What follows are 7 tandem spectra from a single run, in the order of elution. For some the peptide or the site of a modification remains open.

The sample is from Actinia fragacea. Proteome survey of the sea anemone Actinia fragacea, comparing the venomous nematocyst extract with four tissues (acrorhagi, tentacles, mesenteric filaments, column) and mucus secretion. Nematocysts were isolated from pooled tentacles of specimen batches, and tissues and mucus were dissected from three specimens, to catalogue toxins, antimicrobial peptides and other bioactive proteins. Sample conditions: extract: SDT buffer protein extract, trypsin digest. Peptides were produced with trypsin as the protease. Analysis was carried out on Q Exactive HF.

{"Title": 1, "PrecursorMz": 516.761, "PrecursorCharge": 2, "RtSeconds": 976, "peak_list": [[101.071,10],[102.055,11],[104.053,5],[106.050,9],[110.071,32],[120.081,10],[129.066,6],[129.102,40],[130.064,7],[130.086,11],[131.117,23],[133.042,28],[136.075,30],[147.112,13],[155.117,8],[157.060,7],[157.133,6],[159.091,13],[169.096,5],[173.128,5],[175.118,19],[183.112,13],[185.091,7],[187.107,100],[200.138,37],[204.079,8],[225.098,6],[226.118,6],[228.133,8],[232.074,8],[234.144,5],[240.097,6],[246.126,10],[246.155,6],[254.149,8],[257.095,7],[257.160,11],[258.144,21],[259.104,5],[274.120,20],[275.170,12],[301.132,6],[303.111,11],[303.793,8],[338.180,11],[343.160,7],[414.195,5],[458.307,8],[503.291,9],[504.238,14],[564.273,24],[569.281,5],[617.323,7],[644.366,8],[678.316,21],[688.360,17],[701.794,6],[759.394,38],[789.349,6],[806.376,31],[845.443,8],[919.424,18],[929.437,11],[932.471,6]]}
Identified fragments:
* 147.112 = y(1) +K
* 275.170 = y(2) +Q
* 504.238 = y(4) +ND
* 617.323 = y(5) +L
* 688.360 = y(6) +A
* 759.394 = y(7) +A
* 919.424 = y(8) +C[Carbamidomethyl]
* 274.120 = b(2) +IC[Carbamidomethyl]
* 129.102 = y(1)-H2O
* 130.086 = y(1)-NH3
* 257.160 = y(2)-H2O
* 258.144 = y(2)-NH3
* 246.126 = a(2)
* 303.111 = internal-C[Carbamidomethyl]AA
* 343.160 = internal-LND
* 414.195 = internal-ALND
* 101.071 = imm. Q
* 133.042 = imm. C(cam)
Possible identities:
1. IC[Carbamidomethyl]AALNDQK (firm, 99%)
Cleavages seen: 7 of 8
Peptide ends: one end was not made by the enzyme

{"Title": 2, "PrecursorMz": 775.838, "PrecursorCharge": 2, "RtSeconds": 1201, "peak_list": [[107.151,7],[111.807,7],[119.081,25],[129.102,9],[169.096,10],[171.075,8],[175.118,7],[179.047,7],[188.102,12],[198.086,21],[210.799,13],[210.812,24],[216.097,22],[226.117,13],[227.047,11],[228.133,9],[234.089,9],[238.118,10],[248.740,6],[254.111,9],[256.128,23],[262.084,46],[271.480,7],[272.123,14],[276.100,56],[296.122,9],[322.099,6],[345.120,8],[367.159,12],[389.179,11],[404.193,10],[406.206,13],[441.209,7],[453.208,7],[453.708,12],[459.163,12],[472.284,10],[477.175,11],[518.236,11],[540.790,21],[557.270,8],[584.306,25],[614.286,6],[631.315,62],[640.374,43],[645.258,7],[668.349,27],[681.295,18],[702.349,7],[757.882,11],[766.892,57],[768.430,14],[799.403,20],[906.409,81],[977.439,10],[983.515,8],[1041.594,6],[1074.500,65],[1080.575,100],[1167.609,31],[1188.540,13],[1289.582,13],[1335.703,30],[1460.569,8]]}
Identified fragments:
* 179.047 = y(1) +C[Carbamidomethyl]
* 276.100 = y(2) +P
* 404.193 = y(3) +K
* 518.236 = y(5) +GG
* 681.295 = y(6) +Y
* 906.409 = y(8) +PQ
* 453.708 = y(8)++
* 977.439 = y(9) +A
* 1074.500 = y(10) +P
* 1188.540 = y(11) +N
* 1289.582 = y(12) +T
* 262.084 = b(2) +TC[Carbamidomethyl]
* 477.175 = b(4) +TN
* 645.258 = b(6) +PA
* 345.120 = b(3)-H2O
* 459.163 = b(4)-H2O
* 234.089 = a(2)
* 389.179 = internal-PQY
* 406.206 = internal-YGGK
* 557.270 = internal-PAPQY
* 614.286 = internal-PAPQYG
* 631.315 = internal-PQYGGK
Possible identities:
1. TC[Carbamidomethyl]TNPAPQYGGKPC[Carbamidomethyl] (firm, 99%)
Cleavages seen: 10 of 13
Peptide ends: one end was not made by the enzyme

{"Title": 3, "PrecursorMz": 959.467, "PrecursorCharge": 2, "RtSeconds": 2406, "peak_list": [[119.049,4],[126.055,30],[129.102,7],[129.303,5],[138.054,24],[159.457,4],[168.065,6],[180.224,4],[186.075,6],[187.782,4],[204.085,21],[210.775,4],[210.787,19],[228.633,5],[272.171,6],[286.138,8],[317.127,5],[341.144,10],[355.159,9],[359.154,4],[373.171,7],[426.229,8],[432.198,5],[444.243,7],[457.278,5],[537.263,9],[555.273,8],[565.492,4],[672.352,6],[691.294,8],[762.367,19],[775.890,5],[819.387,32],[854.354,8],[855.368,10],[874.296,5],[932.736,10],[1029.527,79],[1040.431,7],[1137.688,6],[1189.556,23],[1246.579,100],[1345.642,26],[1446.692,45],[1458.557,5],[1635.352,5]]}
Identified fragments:
* 762.367 = y(8)
* 819.387 = y(9) +G
* 1029.527 = y(11) +PL
* 1189.556 = y(12) +C[Carbamidomethyl]
* 1246.579 = y(13) +G
* 1345.642 = y(14) +V
* 1446.692 = y(15) +T
* 286.138 = b(3) +IGD
* 373.171 = b(4) +S
* 672.352 = b(7) +VTV
* 355.159 = b(4)-H2O
* 555.273 = b(6)-H2O
* 317.127 = internal-VGC[Carbamidomethyl]
* 359.154 = internal-GDSV
Possible identities:
1. IGDSVTVGC[Carbamidomethyl]PLGPSGSSATR (tentative, 40%)

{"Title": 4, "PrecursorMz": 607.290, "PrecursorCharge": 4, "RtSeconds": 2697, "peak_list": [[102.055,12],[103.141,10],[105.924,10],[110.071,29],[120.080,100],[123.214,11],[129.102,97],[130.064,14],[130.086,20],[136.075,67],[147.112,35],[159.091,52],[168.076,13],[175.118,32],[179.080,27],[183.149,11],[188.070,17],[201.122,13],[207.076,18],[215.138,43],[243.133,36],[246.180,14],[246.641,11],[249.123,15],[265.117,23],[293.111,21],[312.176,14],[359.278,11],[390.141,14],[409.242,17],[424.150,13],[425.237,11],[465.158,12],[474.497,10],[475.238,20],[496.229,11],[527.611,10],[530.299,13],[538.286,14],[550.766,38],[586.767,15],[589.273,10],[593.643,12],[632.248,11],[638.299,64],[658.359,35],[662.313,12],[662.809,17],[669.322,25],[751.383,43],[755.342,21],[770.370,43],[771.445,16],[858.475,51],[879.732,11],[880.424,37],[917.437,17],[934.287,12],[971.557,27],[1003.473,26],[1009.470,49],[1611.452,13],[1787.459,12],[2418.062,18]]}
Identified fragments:
* 147.112 = y(1) +K
* 246.180 = y(2) +V
* 409.242 = y(3) +Y
* 538.286 = y(4) +E
* 669.322 = y(5) +M
* 770.370 = y(6) +T
* 917.437 = y(7) +F
* 632.248 = b(6)
* 662.313 = b(12)++
* 755.342 = b(13)++ +W
* 129.102 = y(1)-H2O
* 130.086 = y(1)-NH3
* 589.273 = b(11)-NH3++
* 424.150 = internal-MEY
* 102.055 = imm. E
* 110.071 = imm. H
* 120.080 = imm. F
* 136.075 = imm. Y
* 159.091 = imm. W
* 662.809 = b(12)++ isotope
Possible identities:
1. KTDGDDKPIHSEWFTMEYVK (good, 90%)
Cleavages seen: 9 of 19
Peptide ends: one end was not made by the enzyme

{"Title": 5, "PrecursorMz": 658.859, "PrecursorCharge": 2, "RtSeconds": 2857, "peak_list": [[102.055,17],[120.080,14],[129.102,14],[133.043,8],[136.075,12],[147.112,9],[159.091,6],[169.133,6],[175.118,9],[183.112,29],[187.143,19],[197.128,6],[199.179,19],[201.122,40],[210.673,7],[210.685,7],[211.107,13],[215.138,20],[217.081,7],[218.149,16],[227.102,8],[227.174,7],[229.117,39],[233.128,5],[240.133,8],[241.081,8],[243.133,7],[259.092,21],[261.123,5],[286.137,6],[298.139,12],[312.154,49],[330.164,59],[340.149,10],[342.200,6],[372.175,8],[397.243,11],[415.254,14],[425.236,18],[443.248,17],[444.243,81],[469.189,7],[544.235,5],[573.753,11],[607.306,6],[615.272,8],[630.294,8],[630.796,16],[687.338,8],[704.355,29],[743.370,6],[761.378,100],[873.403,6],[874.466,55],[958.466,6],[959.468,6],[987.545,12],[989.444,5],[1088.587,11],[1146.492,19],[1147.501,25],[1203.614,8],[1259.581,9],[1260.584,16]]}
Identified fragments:
* 147.112 = y(1) +K
* 218.149 = y(2) +A
* 444.243 = y(4) +PE
* 607.306 = y(5) +Y
* 704.355 = y(6) +P
* 761.378 = y(7) +G
* 874.466 = y(8) +I
* 987.545 = y(9) +L
* 1088.587 = y(10) +T
* 1203.614 = y(11) +D
* 229.117 = b(2) +ID
* 330.164 = b(3) +T
* 443.248 = b(4) +L
* 129.102 = y(1)-H2O
* 687.338 = y(6)-NH3
* 743.370 = y(7)-H2O
* 211.107 = b(2)-H2O
* 312.154 = b(3)-H2O
* 425.236 = b(4)-H2O
* 201.122 = a(2)
* 415.254 = a(4)
* 187.143 = internal-TL-CO
* 197.128 = internal-TL-H2O
* 199.179 = internal-LI-CO
* 215.138 = internal-TL
* 217.081 = internal-DT
* 227.102 = internal-PE
* 227.174 = internal-LI
* 233.128 = internal-PY-CO
* 261.123 = internal-PY
* 298.139 = internal-PEA
* 102.055 = imm. E
* 136.075 = imm. Y
Possible identities:
1. IDTLIGPYPEAK (firm, 99%)
Cleavages seen: 10 of 11
Peptide ends: one end was not made by the enzyme

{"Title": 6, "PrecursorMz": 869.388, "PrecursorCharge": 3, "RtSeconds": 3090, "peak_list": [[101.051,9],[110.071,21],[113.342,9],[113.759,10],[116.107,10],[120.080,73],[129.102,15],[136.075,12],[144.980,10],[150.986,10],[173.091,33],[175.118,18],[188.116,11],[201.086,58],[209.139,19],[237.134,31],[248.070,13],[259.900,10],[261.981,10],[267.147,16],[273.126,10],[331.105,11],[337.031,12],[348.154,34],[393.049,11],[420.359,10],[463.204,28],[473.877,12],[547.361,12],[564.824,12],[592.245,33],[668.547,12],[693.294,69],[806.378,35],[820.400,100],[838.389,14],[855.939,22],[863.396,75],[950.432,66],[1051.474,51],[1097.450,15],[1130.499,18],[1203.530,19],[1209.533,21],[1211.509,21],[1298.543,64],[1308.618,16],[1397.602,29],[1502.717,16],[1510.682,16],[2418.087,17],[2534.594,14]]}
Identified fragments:
* 175.118 = y(1) +R
* 463.204 = y(3) +C[Carbamidomethyl]Q
* 592.245 = y(4) +E
* 693.294 = y(5) +T
* 806.378 = y(6) +L
* 863.396 = y(7) +G
* 950.432 = y(8) +S
* 1051.474 = y(9) +T
* 1211.509 = y(10) +C[Carbamidomethyl]
* 1298.543 = y(11) +S
* 1397.602 = y(12) +V
* 1203.530 = y(20)++
* 201.086 = b(2) +AE
* 348.154 = b(3) +F
* 1209.533 = b(10)
* 173.091 = a(2)
* 248.070 = internal-SC[Carbamidomethyl]
* 120.080 = imm. F
Possible identities:
1. AEFFDKDN[Ammonia-loss]KMVSC[Carbamidomethyl]TSGLTEC[Carbamidomethyl]QR (speculative, 25%)

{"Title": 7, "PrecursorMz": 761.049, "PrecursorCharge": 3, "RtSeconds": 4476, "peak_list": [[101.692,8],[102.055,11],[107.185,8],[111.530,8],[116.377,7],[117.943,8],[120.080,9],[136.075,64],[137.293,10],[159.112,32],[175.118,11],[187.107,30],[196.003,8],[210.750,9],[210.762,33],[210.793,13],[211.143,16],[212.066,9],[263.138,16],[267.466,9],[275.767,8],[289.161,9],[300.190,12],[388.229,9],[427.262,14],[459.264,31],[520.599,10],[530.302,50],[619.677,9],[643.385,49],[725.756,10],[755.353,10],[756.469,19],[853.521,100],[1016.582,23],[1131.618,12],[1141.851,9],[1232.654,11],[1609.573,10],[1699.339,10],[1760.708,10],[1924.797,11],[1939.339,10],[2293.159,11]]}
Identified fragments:
* 175.118 = y(1) +R
* 289.161 = y(2) +N
* 388.229 = y(3) +V
* 459.264 = y(4) +A
* 530.302 = y(5) +A
* 643.385 = y(6) +L
* 756.469 = y(7) +L
* 853.521 = y(8) +P
* 427.262 = y(8)++
* 1016.582 = y(9) +Y
* 1131.618 = y(10) +D
* 1232.654 = y(11) +T
* 187.107 = b(2) +SV
* 300.190 = b(3) +L
* 755.353 = b(8)-H2O
* 159.112 = a(2)
* 211.143 = internal-PL
* 102.055 = imm. E
* 120.080 = imm. F
* 136.075 = imm. Y
Possible identities:
1. SVLADESAFETDYPLLAAVNR (firm, 99%)
Cleavages seen: 13 of 20
Peptide ends: one end was not made by the enzyme